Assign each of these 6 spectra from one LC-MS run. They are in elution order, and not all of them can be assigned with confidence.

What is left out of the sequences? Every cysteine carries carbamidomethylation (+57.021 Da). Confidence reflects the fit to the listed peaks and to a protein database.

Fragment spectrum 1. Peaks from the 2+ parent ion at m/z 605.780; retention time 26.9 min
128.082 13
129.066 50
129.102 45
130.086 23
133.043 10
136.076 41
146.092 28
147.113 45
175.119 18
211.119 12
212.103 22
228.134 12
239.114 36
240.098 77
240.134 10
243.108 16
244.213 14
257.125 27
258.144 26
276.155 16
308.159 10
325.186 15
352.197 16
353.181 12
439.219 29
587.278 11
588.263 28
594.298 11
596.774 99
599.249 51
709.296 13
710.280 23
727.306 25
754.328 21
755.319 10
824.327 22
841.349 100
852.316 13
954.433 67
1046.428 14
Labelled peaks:
129.102: y(1)-H2O
130.086: y(1)-NH3
133.043: imm C(cam)
136.076: imm Y
147.113: y(1)
228.134: int(IN)
239.114: b(2)-H2O
240.098: b(2)-NH3
243.108: int(NQ)
257.125: b(2)
258.144: y(2)-H2O
276.155: y(2)
352.197: b(3)-H2O
353.181: b(3)-NH3
439.219: y(3)
594.298: b(5)-H2O
596.774: parent-H2O++
599.249: y(4)
709.296: y(5)-H2O
710.280: y(5)-NH3
727.306: y(5)
754.328: b(6)-H2O
755.319: b(6)-NH3
824.327: y(6)-NH3
841.349: y(6)
954.433: y(7)
1046.428: b(8)-H2O
Suggested sequence: QQINQCYEK (99%)
Mods: only the fixed ones; Molecular formula: C50H79N15O18S; Theoretical neutral mass: 1209.5448 Da; Backbone bonds with an ion: 7 of 8; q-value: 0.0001

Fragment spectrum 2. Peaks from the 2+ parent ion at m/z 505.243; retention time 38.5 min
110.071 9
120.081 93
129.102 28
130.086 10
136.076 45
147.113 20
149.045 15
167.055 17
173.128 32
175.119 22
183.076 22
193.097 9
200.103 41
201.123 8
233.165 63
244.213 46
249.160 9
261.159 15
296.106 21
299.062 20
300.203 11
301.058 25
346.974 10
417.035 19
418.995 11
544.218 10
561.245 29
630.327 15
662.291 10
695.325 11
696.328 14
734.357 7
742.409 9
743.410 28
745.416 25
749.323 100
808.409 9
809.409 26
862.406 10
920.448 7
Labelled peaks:
120.081: imm F
175.119: y(1)
233.165: a(2)
261.159: b(2)
544.218: y(4)-NH3
561.245: y(4)
662.291: y(5)
749.323: y(6)
862.406: y(7)
Suggested sequence: FLSTPCER (99%)
Mods: only the fixed ones; Molecular formula: C43H68N12O14S; Theoretical neutral mass: 1008.4699 Da; Backbone bonds with an ion: 5 of 7; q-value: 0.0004

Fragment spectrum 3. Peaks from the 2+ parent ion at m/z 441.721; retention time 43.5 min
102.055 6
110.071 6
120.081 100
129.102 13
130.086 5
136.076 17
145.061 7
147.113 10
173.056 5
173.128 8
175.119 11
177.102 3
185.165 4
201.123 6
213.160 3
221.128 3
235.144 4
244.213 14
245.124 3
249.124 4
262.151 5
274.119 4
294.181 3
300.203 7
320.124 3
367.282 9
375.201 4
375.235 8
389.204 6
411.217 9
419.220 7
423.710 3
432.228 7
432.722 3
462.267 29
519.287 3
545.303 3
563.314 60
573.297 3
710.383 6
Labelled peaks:
120.081: imm F
145.061: a(2)
173.056: b(2)
173.128: int(SL-CO)
175.119: y(1)
201.123: int(SL)
221.128: int(FT-CO)
245.124: y(2)-NH3
249.124: int(FT)
262.151: y(2)
320.124: b(3)
375.201: y(7)-H2O++
375.235: y(3)
389.204: int(TSLS)
462.267: y(4)
545.303: y(5)-H2O
563.314: y(5)
710.383: y(6)
Suggested sequence: DGFTSLSR (99%)
Mods: none; Molecular formula: C37H59N11O14; Theoretical neutral mass: 881.4243 Da; Backbone bonds with an ion: 6 of 7; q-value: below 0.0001

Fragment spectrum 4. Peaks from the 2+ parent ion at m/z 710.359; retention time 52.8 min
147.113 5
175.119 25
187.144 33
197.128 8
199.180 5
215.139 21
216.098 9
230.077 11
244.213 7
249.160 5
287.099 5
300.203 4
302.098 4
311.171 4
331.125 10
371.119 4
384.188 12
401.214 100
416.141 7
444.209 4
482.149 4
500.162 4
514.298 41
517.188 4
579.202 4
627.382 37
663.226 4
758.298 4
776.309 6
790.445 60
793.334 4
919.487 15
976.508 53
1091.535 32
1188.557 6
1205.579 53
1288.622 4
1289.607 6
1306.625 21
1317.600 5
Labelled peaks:
175.119: y(1)
187.144: a(2)
197.128: b(2)-H2O
215.139: b(2)
216.098: int(TN)
230.077: int(ND)
287.099: int(NDG)
302.098: int(DGE)
311.171: b(3)-H2O
331.125: int(TND)
384.188: y(3)-NH3
401.214: y(3)
416.141: int(NDGE)
444.209: b(4)
514.298: y(4)
627.382: y(5)
776.309: b(7)-NH3
790.445: y(6)
793.334: b(7)
919.487: y(7)
976.508: y(8)
1091.535: y(9)
1188.557: y(10)-NH3
1205.579: y(10)
1288.622: y(11)-H2O
1289.607: y(11)-NH3
1306.625: y(11)
Suggested sequence: ITNDGEYIIPER (99%)
Mods: none; Molecular formula: C62H98N16O22; Theoretical neutral mass: 1418.7042 Da; Backbone bonds with an ion: 10 of 11; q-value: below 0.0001

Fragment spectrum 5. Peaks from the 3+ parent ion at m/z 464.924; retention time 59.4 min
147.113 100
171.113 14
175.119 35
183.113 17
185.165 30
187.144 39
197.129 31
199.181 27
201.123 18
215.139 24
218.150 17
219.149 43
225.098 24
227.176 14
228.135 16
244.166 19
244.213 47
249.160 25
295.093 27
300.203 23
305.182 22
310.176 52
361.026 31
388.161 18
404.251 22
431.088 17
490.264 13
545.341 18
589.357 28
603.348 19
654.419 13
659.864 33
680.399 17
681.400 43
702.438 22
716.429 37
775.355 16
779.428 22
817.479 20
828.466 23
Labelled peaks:
147.113: y(1)
249.160: a(2)
310.176: y(2)
779.428: y(7)
Suggested sequence: IYSHLAGIIDYK (65%) / NLAFETTQQIVK via the M+1 peak (15%) / something unlisted (20%)
The fragments do not clearly separate these candidates.

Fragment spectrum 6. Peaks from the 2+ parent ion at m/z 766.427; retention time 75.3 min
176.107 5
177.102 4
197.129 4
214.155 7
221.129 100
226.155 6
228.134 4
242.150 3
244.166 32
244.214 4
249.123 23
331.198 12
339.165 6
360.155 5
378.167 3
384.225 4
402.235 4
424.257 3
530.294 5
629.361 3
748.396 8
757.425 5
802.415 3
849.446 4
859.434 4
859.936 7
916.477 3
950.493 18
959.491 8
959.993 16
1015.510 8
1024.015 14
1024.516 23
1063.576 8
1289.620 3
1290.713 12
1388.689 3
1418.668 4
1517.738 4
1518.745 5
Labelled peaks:
214.155: a(2)
242.150: b(2)
339.165: b(4)-NH3
748.396: y(6)
757.425: parent-H2O++
849.446: y(7)
950.493: y(8)
1063.576: y(9)
1290.713: y(12)
Suggested sequence: QLGGLITTPEIFSR (90%)
Mods: none; Molecular formula: C69H114N18O21; Theoretical neutral mass: 1530.8406 Da; Backbone bonds with an ion: 5 of 13; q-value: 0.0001
Likely interfering peptide: TFESLNNWREEFLVQASPK, charge 3, m/z 765.72; its peaks: y(2) 244.166, b(2) 249.123, y(3) 331.198, b(3) 378.167, y(4) 402.235, y(5) 530.294, y(6) 629.361

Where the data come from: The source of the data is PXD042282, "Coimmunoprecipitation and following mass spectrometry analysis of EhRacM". In terms of species, the sample is from Entamoeba histolytica HM-1:IMSS. Conditions of this sample: strain: HM-1:IMSS; material: trophozoites; genotype: HA-EhRacM overexpression; treatment: DSP crosslinking; medium: BIS medium; extract: anti-HA co-immunoprecipitation eluate. Digestion protease: trypsin. Source instrument: Orbitrap Fusion Lumos.